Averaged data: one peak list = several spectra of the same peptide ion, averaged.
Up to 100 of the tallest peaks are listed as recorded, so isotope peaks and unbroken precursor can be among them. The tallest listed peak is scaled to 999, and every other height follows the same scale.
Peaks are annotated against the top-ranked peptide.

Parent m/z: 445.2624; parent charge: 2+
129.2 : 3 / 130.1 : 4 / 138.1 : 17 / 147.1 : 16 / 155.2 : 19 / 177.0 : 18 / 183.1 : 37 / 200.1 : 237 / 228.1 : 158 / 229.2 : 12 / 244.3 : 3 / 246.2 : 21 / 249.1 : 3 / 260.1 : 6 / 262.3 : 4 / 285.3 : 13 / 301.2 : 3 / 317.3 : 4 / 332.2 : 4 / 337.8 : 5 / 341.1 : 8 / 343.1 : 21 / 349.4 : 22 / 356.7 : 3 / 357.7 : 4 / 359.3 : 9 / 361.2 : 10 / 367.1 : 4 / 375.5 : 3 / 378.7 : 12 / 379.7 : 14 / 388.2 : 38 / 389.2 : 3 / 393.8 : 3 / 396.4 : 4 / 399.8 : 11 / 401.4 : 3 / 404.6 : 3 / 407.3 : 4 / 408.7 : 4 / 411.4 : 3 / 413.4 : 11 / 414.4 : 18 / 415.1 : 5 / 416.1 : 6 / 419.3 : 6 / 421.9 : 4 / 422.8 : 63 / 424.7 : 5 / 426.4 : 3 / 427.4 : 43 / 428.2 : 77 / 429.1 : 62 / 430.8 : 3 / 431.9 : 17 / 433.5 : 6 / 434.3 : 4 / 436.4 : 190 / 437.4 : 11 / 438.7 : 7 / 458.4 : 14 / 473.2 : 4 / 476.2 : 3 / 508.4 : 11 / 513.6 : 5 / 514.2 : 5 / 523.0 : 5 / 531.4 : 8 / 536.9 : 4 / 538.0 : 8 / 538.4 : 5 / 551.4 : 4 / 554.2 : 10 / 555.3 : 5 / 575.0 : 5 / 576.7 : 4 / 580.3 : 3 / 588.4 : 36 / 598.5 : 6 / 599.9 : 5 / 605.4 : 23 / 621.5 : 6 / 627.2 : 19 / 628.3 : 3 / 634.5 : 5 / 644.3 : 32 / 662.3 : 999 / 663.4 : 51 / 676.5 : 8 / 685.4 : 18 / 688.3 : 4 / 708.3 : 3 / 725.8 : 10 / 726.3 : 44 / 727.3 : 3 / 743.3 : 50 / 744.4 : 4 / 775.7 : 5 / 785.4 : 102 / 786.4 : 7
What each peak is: 662.3 [y6+]; 200.1 [a2+]; 436.4 [precursor-H2O++]; 228.1 [b2+]; 663.4 [y6+ iso1]; 743.3 [b7+]; 726.3 [b7-NH3+]; 388.2 [y7++]; 588.4 [y5-NH3+]; 644.3 [b6+]; 605.4 [y5+]; 246.2 [y2+]; 744.4 [b7+ iso1]; 727.3 [b7-NH3+ iso1]
Sequence: NLGM[Oxidation]VLVK, probability 99%
Elemental formula: C39H72N10O11S | Theoretical neutral mass: 888.5103 Da | Intensity explained: 66% | Bonds covered: 5 of 7 | Species: Schizosaccharomyces pombe | Residues the ladder does not order: M4-L6

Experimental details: Organism(s): Schizosaccharomyces pombe. Acquired with CID fragmentation. Fragments were measured at unit resolution, so match them within 0.5 m/z.